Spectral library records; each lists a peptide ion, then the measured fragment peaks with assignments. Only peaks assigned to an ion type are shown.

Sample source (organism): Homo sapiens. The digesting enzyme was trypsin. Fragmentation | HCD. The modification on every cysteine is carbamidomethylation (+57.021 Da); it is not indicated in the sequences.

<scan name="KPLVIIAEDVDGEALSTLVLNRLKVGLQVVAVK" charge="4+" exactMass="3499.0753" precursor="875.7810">
<peak_mz>969.117 1025.653 1211.714 925.601 979.581 1061.172 664.471 1154.739 819.045 102.055 316.114 725.903 438.309 690.384 1125.725 818.541 625.862 735.522 551.396 769.514 490.299 1154.232 258.109 813.513 129.102 769.010 616.851 864.560 423.300 185.127</peak_mz>
<intensity>999 703 518 488 447 420 352 291 289 282 209 204 194 190 185 175 170 160 157 154 153 146 141 138 134 128 117 110 107 89</intensity>
<annotation>"y18(2+)" "y19(2+)" "y23(2+)" "y17(2+)" "b9" "y20(2+)" "b6" "y22(2+) M+1" "y15(2+) M+1" "immonium E" "internal AED" "b14(2+)" "b4" "b13(2+)" "y21(2+)" "y15(2+)" "b12(2+)" "b7" "b5" "y14(2+) M+1" "b9(2+)" "y22(2+)" "internal GEA" "y8" "y1-H2O" "y14(2+)" "b12-H2O(2+)" "b8" "internal PLVI" "internal IA"</annotation>
</scan>
Reliability: 90%